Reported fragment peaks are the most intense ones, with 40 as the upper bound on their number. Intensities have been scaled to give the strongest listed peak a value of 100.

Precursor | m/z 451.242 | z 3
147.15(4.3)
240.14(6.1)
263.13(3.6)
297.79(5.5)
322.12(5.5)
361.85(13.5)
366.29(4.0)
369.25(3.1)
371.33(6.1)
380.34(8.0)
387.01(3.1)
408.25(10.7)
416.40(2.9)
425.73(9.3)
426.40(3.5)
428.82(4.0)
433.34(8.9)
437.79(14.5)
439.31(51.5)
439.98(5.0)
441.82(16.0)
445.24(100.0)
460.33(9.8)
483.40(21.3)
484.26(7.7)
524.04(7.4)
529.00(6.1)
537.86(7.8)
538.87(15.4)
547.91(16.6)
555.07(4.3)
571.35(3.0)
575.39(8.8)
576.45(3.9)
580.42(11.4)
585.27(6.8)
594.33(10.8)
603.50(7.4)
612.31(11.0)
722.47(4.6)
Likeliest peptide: EKEDKFDSIIK
Estimated confidence: 99%
Modified residues: none
Formula: C60H98N14O21
Intensity explained: 57%
Bonds covered: 8 of 10
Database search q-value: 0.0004
Protein: Fumarate hydratase class II (fumC, A0A0H3K979)
Species: Staphylococcus aureus
Neutral mass: 1350.704 Da
Order not fixed by the main ion series: S8-I10
Peak assignments: y1 (147.15), b2-H2O (240.14), y6^2+ (361.85), b3-H2O (369.25), b6-H2O^2+ (380.34), y10^3+ (408.25), y7^2+ (425.73), b7-H2O^2+ (437.79), precursor-H2O^3+ (445.24), y4 (460.33), y8^2+ (483.40), y9^2+ (547.91), y5 (575.39), y5 isotope (576.45), b10-H2O^2+ (594.33), y10^2+ or b5-H2O (612.31), y6 (722.47)

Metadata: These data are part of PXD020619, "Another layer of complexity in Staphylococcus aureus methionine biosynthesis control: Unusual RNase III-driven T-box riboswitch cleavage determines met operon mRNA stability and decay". This sample is of Staphylococcus aureus subsp. aureus str. Newman origin. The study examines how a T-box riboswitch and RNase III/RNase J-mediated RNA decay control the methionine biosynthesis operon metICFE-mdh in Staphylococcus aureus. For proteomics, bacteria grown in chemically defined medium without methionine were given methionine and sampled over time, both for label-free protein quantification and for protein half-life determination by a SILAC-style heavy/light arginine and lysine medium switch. Conditions of this sample: strain: Newman; material: cells; medium: chemically defined medium without methionine; treatment: methionine addition after methionine deprivation; dose: 10 mM methionine; time: 60 min after methionine addition; method: Orbitrap Elite, label-free. The proteins had been digested by trypsin. Fragmentation method: CID. The fragment scans are low resolution (about ±0.5 m/z).